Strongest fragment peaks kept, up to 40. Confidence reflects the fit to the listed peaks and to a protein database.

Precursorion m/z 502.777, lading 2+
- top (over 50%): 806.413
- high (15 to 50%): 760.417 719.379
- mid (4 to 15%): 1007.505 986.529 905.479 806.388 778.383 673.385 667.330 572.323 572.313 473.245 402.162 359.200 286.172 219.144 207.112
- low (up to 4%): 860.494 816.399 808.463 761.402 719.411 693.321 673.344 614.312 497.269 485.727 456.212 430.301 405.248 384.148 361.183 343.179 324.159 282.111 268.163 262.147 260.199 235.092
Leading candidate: VVSFVNPSR
How sure: 99%
Share of listed intensity explained: 59% | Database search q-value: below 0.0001 | Protein match: Hydroxymethylglutaryl-CoA lyase (CCNA_00500, A0A0H3C5J6) | Species: Caulobacter vibrioides | Order taken from the database: S8-R9
Peak annotations: 262.147 [y_2]; 268.163 [b_3-H2O]; 286.172 [b_3]; 359.200 [y_3]; 361.183 [FVN internal]; 456.212 [y_4-NH3]; 473.245 [y_4]; 572.313 [y_5]; 719.379 [y_6]; 806.413 [y_7]; 905.479 [y_8]

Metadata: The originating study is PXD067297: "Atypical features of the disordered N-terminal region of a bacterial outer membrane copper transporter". Sample source (organism): Caulobacter vibrioides NA1000. The sample: strain: NA1000; medium: PYE. The protein sample was treated with trypsin for digestion. The instrument was timsTOF Pro.